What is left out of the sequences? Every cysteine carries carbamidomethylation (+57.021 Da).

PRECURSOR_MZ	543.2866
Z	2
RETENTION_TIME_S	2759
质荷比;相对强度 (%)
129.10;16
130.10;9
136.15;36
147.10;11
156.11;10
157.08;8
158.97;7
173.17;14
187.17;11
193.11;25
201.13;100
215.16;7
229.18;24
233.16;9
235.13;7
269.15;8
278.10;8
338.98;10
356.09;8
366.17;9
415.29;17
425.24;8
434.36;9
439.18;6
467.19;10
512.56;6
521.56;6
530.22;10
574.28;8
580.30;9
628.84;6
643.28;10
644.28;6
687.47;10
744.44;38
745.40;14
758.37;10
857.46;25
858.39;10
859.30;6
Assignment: DIITLDHMK
Estimated confidence: 99%
Modifications: none
Calculated mass: 1084.5587 Da
Bond coverage: 7 of 8
Taxon: Mycolicibacterium smegmatis
Observed mass: 1084.559 Da
Residues the ladder does not order: D1-I2
Assignments: 129.10 [y1-H2O], 147.10 [y1], 201.13 [a2], 229.18 [b2], 278.10 [y2], 415.29 [y3], 425.24 [b4-H2O], 530.22 [y4], 643.28 [y5], 744.44 [y6], 745.40 [y6 13C], 857.46 [y7], 858.39 [y7 13C]

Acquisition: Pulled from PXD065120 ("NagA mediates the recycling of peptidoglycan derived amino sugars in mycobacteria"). The sample material stems from Mycolicibacterium smegmatis. Sample conditions: material: whole cells; medium: Middlebrook 7H9; time: mid-exponential phase (OD600 0.8); genotype: wild type. Digestion was done with trypsin. Note that the instrument was Orbitrap Fusion. Fragment tolerance: 0.5 m/z.